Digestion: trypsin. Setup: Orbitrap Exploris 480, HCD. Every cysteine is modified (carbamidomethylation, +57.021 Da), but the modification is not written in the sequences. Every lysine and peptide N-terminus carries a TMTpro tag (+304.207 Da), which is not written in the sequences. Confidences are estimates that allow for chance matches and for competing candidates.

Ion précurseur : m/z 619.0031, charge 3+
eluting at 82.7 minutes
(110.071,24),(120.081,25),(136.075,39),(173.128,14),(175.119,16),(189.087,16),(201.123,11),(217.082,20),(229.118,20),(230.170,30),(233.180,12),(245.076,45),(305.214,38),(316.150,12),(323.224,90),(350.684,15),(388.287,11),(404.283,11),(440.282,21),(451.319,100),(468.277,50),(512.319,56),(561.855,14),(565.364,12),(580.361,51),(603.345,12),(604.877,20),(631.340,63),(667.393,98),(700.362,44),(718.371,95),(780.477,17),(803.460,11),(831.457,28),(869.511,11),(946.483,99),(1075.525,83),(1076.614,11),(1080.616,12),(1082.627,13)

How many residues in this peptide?
Length: 10 residues.

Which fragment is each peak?
y_1	451.319
y_2	580.361
y_3	667.393
y_4	780.477
b_1	468.277
b_2	631.340
b_3	718.371
b_4	831.457
b_5	946.483
b_6	1075.525
b_3-H2O	700.362
a_1	440.282
a_2	603.345
a_4	803.460
int SL-CO	173.128
int SE-CO	189.087
int SL	201.123
int SE	217.082
int LD	229.118
int DE	245.076
int SLD	316.150
imm(Y)	136.075
whole tag	305.214

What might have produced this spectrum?
  YYSLDELSEK (0.99)

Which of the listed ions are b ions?
b1, b2, b3, b4, b5 and b6.